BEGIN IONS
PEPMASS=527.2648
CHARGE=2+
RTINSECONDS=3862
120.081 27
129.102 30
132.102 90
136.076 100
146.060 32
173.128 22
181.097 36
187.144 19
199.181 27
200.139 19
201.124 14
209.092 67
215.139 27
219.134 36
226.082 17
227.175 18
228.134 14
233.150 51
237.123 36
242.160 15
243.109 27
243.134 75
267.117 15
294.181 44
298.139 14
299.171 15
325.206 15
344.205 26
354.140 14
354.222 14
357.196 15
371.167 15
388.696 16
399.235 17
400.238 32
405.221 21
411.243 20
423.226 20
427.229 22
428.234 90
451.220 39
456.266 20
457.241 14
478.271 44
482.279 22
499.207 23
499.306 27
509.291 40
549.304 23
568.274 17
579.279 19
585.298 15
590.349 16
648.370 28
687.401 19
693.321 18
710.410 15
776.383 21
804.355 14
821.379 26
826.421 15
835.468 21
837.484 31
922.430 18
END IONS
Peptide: (-17.03)-QPLEQNQTI
Confidence in the match: 0.99
Mods: cyclisation to pyroglutamate on the N-terminus; Precursor mass error: +1.1 ppm; Intensity explained: 29%; Cleavages seen: 6 of 8; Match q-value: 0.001; Protein's organism: Homo sapiens; Observed mass: 1052.515 Da
Fragment annotation:
y1+	132.102
a2+	181.097
b2+	209.092
y2-H2O+	215.139
y2+	233.150
a3+	294.181
QNQ internal	371.167
a4+	423.226
b4+	451.220
y4-H2O+	457.241
b5+	579.279
y5-H2O+	585.298
b6+	693.321
b7-NH3+	804.355
b7+	821.379
b8+	922.430

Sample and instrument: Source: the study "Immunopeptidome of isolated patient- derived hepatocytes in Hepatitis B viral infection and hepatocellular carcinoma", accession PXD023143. Taxon: Homo sapiens. Experimental condition: extract: HLA-I bound peptides (immunoprecipitation). The peptides were analyzed without enzymatic digestion. Spectra were recorded on Orbitrap Fusion Lumos using HCD fragmentation.